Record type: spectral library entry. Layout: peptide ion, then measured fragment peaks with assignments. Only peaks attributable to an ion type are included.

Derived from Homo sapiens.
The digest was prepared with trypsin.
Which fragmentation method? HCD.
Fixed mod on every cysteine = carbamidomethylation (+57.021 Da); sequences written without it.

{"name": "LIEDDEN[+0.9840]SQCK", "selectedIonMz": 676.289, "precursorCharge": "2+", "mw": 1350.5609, "mz": [129.102, 130.086, 147.113, 175.072, 185.055, 199.180, 203.066, 215.139, 216.098, 227.175, 243.134, 245.077, 289.097, 307.143, 313.114, 331.125, 342.092, 360.103, 417.191, 418.174, 435.201, 522.234, 620.233, 637.261, 748.292, 766.304, 881.329, 978.347, 996.357, 1107.387, 1125.399, 1238.484], "intensity": [3, 3, 3, 3, 4, 100, 6, 5, 5, 20, 4, 5, 3, 25, 11, 7, 5, 4, 7, 10, 6, 42, 3, 22, 7, 14, 12, 3, 15, 13, 41, 5], "assignment": ["y1-H2O", "y1-NH3", "y1", "int(N[+0.9840]S-CO)", "int(N[+0.9840]S-H2O)", "a2", "int(N[+0.9840]S)", "int(IE-CO)", "int(SQ)", "b2", "int(IE)", "int(ED)", "int(QC)", "y2", "int(N[+0.9840]SQ-H2O)", "int(N[+0.9840]SQ)", "int(EDD-H2O)", "int(EDD)", "y3-H2O", "y3-NH3", "y3", "y4", "y5-NH3", "y5", "y6-H2O", "y6", "y7", "y8-H2O", "y8", "y9-H2O", "y9", "y10"]}
How sure: 0.99

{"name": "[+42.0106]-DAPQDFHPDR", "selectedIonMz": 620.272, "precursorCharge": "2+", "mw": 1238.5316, "mz": [130.050, 175.119, 198.124, 201.087, 211.071, 226.118, 229.081, 290.147, 336.168, 341.145, 387.198, 393.683, 449.198, 457.710, 488.213, 497.230, 506.235, 524.256, 541.753, 611.263, 671.326, 769.327, 786.352, 853.342, 897.380, 914.410, 994.443, 1011.461], "intensity": [3, 8, 2, 33, 11, 10, 11, 2, 1, 13, 32, 1, 2, 5, 4, 4, 100, 12, 15, 5, 14, 2, 24, 4, 3, 17, 4, 66], "assignment": ["a1", "y1", "int(PQ-CO)", "a2", "b2-H2O", "int(PQ)", "b2", "y2", "y5(2+)", "int(PQD)", "y3", "y6(2+)", "y7-NH3(2+)", "y7(2+)", "int(PQDF)", "y8-H2O(2+)", "y8(2+)", "y4", "y9(2+)", "precursor-H2O(2+)", "y5", "y6-NH3", "y6", "b7", "y7-NH3", "y7", "y8-NH3", "y8"]}
How sure: 0.99

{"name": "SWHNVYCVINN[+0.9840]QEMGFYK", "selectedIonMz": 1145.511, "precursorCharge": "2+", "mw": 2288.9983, "mz": [110.071, 120.080, 129.102, 130.086, 136.075, 147.113, 244.092, 246.124, 252.109, 292.165, 310.176, 324.101, 351.177, 358.136, 393.166, 411.177, 423.168, 438.184, 457.243, 487.177, 497.226, 514.266, 525.219, 596.292, 607.260, 624.288, 645.305, 756.343, 774.347, 787.352, 884.395, 885.380, 902.407, 947.382, 1017.433, 1046.450, 1131.473, 1159.532, 1244.559, 1343.628, 1503.659, 1666.726], "intensity": [59, 15, 18, 9, 27, 21, 14, 7, 64, 9, 47, 8, 31, 6, 31, 100, 11, 6, 19, 7, 15, 49, 96, 19, 8, 65, 40, 7, 30, 21, 7, 23, 53, 16, 42, 18, 32, 15, 25, 10, 10, 13], "assignment": ["immonium H", "immonium F", "y1-H2O", "y1-NH3", "immonium Y", "y1", "int(N[+0.9840]Q)", "a2", "int(HN)", "y2-H2O", "y2", "int(YC)", "int(HNV)", "int(NN[+0.9840]Q)", "b3-H2O", "b3", "int(VYC)", "int(WHN)", "y3", "int(NN[+0.9840]QE)", "a4", "y4", "b4", "a5", "b5-NH3", "b5", "y5", "y6-H2O", "y6", "b6", "y7-H2O", "y7-NH3", "y7", "b7", "y8", "b8", "y9", "b9", "y10", "y11", "y12", "y13"]}
How sure: 0.90

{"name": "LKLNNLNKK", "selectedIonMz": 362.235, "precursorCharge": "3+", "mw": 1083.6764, "mz": [129.103, 130.087, 147.113, 225.162, 242.187, 251.672, 275.209, 365.716, 372.227, 389.252, 413.745, 422.257, 477.793, 486.306, 502.337, 566.334, 583.356, 616.381, 713.394, 730.424, 843.504], "intensity": [100, 5, 15, 3, 5, 4, 5, 7, 4, 27, 11, 51, 22, 49, 16, 6, 5, 5, 5, 21, 13], "assignment": ["y1-H2O", "y1-NH3", "y1", "b2-NH3", "b2", "y4(2+)", "y2", "y6(2+)", "y3-NH3", "y3", "y7-NH3(2+)", "y7(2+)", "y8-NH3(2+)", "y8(2+)", "y4", "b5-NH3", "b5", "y5", "y6-NH3", "y6", "y7"]}
How sure: 0.99